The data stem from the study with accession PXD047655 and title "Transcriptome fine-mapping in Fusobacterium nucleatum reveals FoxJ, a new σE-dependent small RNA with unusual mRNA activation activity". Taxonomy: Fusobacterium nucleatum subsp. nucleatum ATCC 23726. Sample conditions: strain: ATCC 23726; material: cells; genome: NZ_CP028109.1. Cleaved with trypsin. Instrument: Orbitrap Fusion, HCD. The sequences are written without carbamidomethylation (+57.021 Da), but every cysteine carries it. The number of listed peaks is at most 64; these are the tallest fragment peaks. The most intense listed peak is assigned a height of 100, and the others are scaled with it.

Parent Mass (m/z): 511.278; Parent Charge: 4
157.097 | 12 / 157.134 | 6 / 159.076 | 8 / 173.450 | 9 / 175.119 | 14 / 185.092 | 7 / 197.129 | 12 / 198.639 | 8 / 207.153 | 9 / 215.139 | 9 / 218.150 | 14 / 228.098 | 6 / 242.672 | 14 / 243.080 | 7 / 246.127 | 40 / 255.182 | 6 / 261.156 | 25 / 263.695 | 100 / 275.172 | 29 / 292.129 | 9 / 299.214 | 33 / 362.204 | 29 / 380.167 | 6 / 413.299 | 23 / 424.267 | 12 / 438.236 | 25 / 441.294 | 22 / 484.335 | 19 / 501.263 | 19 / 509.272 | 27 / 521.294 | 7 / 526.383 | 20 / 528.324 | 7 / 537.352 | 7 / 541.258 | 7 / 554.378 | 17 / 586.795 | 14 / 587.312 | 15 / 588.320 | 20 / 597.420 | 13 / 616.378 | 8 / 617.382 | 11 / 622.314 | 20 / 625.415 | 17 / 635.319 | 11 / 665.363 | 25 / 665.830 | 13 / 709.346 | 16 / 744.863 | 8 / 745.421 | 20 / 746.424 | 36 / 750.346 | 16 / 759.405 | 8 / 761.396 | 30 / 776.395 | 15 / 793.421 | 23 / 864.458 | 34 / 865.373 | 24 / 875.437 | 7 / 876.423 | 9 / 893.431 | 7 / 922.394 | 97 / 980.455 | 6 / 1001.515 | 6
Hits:
  KRGVIASSAGNHAQGVAYGAK, probability 99%
PTMs: none
Calculated monoisotopic mass: 2041.0817 Da
Explained intensity: 38%
Bond coverage: 14 of 20
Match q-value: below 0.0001
Precursor neutral mass: 2041.083 Da
Residues the ladder does not order: K1-V4, G10-N11, G15-V16, A20-K21
Fragment annotation: 218.150 is y2 | 275.172 is y3 | 292.129 is AYG internal | 380.167 is AGNH internal | 413.299 is a4 | 424.267 is b4-NH3 | 438.236 is y4 | 441.294 is b4 | 501.263 is y10^2+ | 509.272 is y5 | 521.294 is b11^2+ | 526.383 is a5 | 537.352 is b5-NH3 | 554.378 is b5 | 586.795 is y12^2+ | 597.420 is a6 | 622.314 is y13^2+ | 625.415 is b6 | 665.363 is y7 | 665.830 is y14^2+ | 709.346 is y15^2+ | 744.863 is y16^2+ | 776.395 is y8-NH3 | 793.421 is y8 | 864.458 is y9 | 1001.515 is y10